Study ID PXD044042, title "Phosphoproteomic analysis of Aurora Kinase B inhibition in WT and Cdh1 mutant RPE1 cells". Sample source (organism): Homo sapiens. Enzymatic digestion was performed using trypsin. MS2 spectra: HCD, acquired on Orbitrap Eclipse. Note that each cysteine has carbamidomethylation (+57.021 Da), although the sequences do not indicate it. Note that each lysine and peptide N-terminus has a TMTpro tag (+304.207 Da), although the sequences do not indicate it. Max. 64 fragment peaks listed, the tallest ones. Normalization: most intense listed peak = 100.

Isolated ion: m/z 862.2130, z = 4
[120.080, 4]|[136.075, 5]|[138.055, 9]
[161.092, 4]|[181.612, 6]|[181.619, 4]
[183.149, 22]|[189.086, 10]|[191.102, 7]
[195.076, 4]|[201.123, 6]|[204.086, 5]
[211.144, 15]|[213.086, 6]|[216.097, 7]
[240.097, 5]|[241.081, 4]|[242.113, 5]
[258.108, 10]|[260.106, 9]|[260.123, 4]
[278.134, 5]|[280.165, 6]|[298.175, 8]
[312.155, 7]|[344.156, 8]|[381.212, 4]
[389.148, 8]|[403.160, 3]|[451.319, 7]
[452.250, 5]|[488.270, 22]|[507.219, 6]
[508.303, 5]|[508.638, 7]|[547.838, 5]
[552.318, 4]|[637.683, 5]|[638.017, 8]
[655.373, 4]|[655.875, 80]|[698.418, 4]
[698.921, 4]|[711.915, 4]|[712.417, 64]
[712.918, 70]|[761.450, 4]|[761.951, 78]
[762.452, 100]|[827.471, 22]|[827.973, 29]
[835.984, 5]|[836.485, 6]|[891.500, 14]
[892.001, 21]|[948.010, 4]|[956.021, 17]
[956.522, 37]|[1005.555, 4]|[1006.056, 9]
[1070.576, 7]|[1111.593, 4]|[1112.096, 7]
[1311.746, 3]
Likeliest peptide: KVEETDIVMQEVETVSQQYLPLSTA [0.90]
Modifications: only the fixed ones; Molecular formula: C139[13C]14H251N31[15N]4O51S; Monoisotopic mass: 3444.8195 Da; Error: +1.0 ppm; Backbone bonds with an ion: 11 of 24; Taxon: Homo sapiens; Precursor neutral mass: 3444.823 Da; Specificity: one end was not made by the enzyme
Annotation: 762.45 b8 2+ isotope, 655.88 b6 2+, 761.95 b8 2+, 712.92 b7 2+ isotope, 712.42 b7 2+, 956.52 b11 2+ isotope, 827.97 b9 2+ isotope, 488.27 y5, 827.47 b9 2+, 892.00 b10 2+ isotope, 956.02 b11 2+, 891.50 b10 2+, 1006.06 b12 2+ isotope, 298.18 PLS internal, 344.16 SQQ internal, 389.15 MQE internal, 191.10 y2, 1112.10 b14-NH3 2+, 280.17 PLS-H2O internal, 507.22 SQQY internal, 547.84 b4 2+, 278.13 y3, 136.08 imm(Y), 260.12 y3-H2O, 1111.59 b14-H2O 2+, 1005.56 b12 2+